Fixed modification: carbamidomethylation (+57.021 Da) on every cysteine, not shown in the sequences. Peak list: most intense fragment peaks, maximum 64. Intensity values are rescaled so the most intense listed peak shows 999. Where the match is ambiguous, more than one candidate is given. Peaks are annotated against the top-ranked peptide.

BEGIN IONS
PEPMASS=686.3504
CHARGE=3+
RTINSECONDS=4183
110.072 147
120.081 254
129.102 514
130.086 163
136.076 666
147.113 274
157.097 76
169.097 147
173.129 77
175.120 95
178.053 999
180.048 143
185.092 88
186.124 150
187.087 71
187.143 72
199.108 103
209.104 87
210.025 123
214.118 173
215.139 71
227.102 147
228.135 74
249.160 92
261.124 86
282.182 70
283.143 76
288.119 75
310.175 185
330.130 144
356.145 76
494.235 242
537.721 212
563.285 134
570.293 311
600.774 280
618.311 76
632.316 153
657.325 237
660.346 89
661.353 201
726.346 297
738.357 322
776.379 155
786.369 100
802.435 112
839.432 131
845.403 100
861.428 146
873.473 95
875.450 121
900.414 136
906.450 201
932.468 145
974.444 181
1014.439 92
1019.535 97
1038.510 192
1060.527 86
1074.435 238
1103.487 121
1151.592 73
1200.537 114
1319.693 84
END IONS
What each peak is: y_1 147.11, y_6 661.35, y_7 776.38, y_8 875.45, y_9 1038.51, y_10 1151.59, y_12 1319.69, y_12++ 660.35, b_2 209.10, b_5 494.24, b_7 738.36, b_9 906.45, b_10 1019.54, y_1-H2O 129.10, y_1-NH3 130.09, internal AGV 228.14, internal PAI 282.18, internal EEA 330.13, H immonium 110.07, F immonium 120.08, Y immonium 136.08
Likeliest peptide: HAGVEPFPAIYVDGKEEAK
Probability: 0.99
Mods: none; Monoisotopic mass: 2056.0266 Da; Intensity explained: 39%; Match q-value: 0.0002; Protein match: Asparagine--tRNA ligase, cytoplasmic (GEV33_011388, A0A8J6H428); Residues: 39-57; Taxon: Tenebrio molitor; Measured neutral mass: 2056.029 Da
Looks chimeric with: ATPEETAYDTFK [z=2] - y_7 845.40, y_8 974.44, y_9 1103.49, y_10 1200.54

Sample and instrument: The material is from Tenebrio molitor. The digestion used trypsin. MS/MS on Q Exactive HF, fragmentation by HCD.